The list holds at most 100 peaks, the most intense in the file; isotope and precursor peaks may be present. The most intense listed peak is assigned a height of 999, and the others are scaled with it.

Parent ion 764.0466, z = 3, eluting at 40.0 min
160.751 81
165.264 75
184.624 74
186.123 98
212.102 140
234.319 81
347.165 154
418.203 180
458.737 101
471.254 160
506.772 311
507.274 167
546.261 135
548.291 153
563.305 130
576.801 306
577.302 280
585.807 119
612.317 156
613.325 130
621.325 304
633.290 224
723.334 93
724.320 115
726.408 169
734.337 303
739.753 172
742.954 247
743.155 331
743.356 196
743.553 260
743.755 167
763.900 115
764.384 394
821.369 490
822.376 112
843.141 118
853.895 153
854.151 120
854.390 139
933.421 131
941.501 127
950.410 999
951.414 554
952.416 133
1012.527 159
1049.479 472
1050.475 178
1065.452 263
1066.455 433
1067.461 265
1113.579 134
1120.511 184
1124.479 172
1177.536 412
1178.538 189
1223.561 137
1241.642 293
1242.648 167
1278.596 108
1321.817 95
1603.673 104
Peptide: [Carbamidomethyl]-KAEGVALTNATGAVESTSQAGDR
Posterior probability: 75%
Other contenders: K[Carbamidomethyl]AEGVALTNATGAVESTSQAGDR (prob. 15%)
The fragments leave the site open.
From protein: Protein kinase C and casein kinase substrate in neurons protein 1 (PACSIN1, Q9BY11)
Residues: 322-344
Protein's organism: Homo sapiens
Precursor neutral mass: 2289.118 Da
Assignments, assuming the first: 186.123 b1; 347.165 y3; 418.203 y4; 471.254 b9^2; 506.772 b10^2; 507.274 b10^2 isotope; 546.261 y5; 548.291 b11-H2O^2; 576.801 b12-H2O^2; 577.302 b12-H2O^2 isotope; 585.807 b12^2; 612.317 b13-H2O^2; 621.325 b13^2; 633.290 y6; 723.334 y15-H2O^2; 726.408 b7; 734.337 y7; 821.369 y8; 822.376 y8 isotope; 941.501 b9; 950.410 y9; 951.414 y9 isotope; 952.416 y9 2nd isotope; 1012.527 b10; 1049.479 y10; 1050.475 y10 isotope; 1113.579 b11; 1120.511 y11; 1177.536 y12; 1178.538 y12 isotope; 1241.642 b13; 1242.648 b13 isotope; 1278.596 y13

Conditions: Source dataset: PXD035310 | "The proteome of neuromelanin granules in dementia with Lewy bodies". The sample analysed here came from Homo sapiens. The protease used was trypsin. The instrument was Orbitrap Fusion Lumos, and the fragmentation method was HCD.